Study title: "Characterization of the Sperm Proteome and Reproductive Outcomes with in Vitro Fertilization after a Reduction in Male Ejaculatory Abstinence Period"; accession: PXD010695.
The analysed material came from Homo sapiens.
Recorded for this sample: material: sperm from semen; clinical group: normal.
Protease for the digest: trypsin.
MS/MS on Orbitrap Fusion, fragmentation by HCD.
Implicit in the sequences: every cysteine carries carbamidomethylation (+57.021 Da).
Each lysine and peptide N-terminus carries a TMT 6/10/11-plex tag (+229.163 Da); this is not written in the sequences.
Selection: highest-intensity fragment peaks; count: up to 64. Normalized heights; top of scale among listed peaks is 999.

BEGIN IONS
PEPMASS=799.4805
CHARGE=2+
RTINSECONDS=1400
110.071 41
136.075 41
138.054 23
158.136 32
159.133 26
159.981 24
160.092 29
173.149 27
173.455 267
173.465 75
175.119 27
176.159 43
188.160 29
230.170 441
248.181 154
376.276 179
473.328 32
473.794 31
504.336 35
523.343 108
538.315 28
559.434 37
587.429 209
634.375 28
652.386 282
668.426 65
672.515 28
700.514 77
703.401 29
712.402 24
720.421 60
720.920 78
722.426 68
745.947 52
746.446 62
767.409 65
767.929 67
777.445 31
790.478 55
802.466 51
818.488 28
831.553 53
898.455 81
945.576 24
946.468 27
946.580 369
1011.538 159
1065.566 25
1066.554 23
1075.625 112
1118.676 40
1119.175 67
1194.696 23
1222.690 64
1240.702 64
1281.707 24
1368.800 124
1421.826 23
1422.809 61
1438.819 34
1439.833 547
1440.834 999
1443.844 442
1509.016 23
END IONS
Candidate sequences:
- KIMDEFK	99%
Modified residues: only the fixed ones
Molecular formula: C65[13C]12H127N12[15N]3O18S
Calculated monoisotopic mass: 1596.9518 Da
Precursor mass error: -3.3 ppm
Intensity explained: 37%
From protein: Vigilin (HDLBP, Q00341)
Residues: 1152-1158
Ion assignments: 376.28 is y1 +K, 523.34 is y2 +F, 652.39 is y3 +E, 767.41 is y4 +D, 898.46 is y5 +M, 1011.54 is y6 +I, 587.43 is b1 +K, 700.51 is b2 +I, 831.55 is b3 +M, 946.58 is b4 +D, 473.79 is b4^2, 1075.63 is b5 +E, 538.32 is b5^2, 1222.69 is b6 +F, 634.38 is y3-H2O, 559.43 is a1, 672.52 is a2, 1194.70 is a6, 790.48 is precursor-H2O^2, 230.17 is intact tag